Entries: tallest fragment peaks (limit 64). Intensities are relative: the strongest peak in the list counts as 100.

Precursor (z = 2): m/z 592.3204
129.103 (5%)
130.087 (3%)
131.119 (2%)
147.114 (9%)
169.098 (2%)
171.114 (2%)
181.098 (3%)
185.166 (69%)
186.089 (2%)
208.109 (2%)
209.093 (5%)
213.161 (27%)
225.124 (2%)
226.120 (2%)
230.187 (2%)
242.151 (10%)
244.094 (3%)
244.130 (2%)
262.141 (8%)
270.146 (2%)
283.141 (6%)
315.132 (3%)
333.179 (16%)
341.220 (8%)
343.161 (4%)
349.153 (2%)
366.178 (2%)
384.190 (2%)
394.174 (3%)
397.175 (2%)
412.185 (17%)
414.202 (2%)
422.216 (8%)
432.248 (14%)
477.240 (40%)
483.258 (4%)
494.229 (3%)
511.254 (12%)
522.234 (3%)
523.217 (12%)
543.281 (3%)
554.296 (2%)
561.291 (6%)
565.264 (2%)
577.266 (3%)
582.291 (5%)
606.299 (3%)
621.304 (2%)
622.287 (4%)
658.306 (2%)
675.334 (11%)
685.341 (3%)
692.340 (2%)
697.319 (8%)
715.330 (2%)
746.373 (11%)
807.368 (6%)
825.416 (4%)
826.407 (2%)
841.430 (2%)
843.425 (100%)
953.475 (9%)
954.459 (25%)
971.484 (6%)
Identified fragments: 129.10 y1-H2O | 130.09 y1-NH3 | 147.11 y1 | 169.10 int(PA) | 171.11 int(VA) | 185.17 a2 | 186.09 int(AN) | 213.16 b2 | 226.12 int(QP) | 242.15 int(IQ) | 244.09 int(NE) | 244.13 y2-H2O | 262.14 y2 | 283.14 int(PAN) | 315.13 int(ANE) | 333.18 y3 | 341.22 b3 | 343.16 int(NEV) | 412.19 int(PANE) | 414.20 int(ANEV) | 422.22 y8++ | 432.25 y4 | 477.24 y9-H2O++ | 511.25 int(PANEV) | 543.28 y5-H2O | 561.29 y5 | 582.29 int(PANEVA) | 658.31 y6-NH3 | 675.33 y6 | 746.37 y7 | 825.42 y8-H2O | 843.43 y8 | 953.48 y9-H2O | 954.46 y9-NH3 | 971.48 y9
Suggested sequence: VIQPANEVADK
Estimated probability: 99%
Chemical formula: C51H86N14O18
Calculated monoisotopic mass: 1182.6245 Da
Backbone bonds with an ion: 9 of 10
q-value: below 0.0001
Protein: RE1-silencing transcription factor-like isoform X4 (LOC113493546, A0A7E5VGK3)
Protein positions: 615-625
Order taken from the database: V1-I2

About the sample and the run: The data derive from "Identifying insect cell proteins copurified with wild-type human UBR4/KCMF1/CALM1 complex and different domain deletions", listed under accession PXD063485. The sample was taken from Trichoplusia ni. Experimental condition: strain: High Five cells; material: purified recombinant human UBR4/KCMF1/CALM1 complex with copurified insect proteins; extract: HisTrap affinity and size-exclusion purification. Protease for the digest: trypsin. Mass spectrometer: Orbitrap Exploris 480. Fragmentation method: HCD.